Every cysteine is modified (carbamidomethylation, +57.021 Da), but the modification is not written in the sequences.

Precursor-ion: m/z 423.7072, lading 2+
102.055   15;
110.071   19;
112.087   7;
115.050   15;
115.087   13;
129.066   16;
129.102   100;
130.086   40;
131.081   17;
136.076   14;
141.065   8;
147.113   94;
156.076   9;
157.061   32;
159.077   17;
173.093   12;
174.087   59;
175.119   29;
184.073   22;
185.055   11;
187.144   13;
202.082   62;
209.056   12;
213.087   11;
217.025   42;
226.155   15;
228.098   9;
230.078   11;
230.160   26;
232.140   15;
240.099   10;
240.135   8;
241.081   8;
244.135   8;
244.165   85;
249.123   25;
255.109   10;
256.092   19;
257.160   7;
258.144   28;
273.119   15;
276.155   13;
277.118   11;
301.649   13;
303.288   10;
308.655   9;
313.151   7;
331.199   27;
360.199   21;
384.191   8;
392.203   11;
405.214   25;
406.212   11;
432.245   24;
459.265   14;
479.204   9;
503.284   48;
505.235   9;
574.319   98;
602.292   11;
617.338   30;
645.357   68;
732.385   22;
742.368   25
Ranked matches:
#1 NDGTVQGR (good, 90%)
Modifications: none
Formula: C32H55N13O14
Monoisotopic mass: 845.3991 Da
Share of listed intensity explained: 13%
Bond coverage: 5 of 7
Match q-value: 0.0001
Protein: Dynactin subunit 1 (DCTN1, Q14203)
Residues: 69-76
Species: Homo sapiens
Observed mass: 845.400 Da
Order taken from the database: N1-D2, G3-T4
What each peak is: [(112.087, "R-NH3 immonium"), (175.119, "y(1)"), (202.082, "a(2)"), (230.078, "b(2)"), (232.140, "y(2)"), (360.199, "y(3)"), (459.265, "y(4)"), (617.338, "y(6)")]
Likely interfering peptide: NSAAATSPK, 2+, precursor 423.72. Ions: y(1) 147.113, y(2) 244.165, b(3) 273.119, y(3) 331.199, y(4) 432.245, y(5) 503.284, y(6) 574.319, y(7) 645.357, y(8) 732.385

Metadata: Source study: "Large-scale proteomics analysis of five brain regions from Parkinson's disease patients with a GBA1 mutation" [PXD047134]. Sample species: Homo sapiens. The sample: material: brain tissue; clinical group: control. Protein digestion was performed with trypsin. Mass spectrometer Q Exactive HF, fragmentation HCD.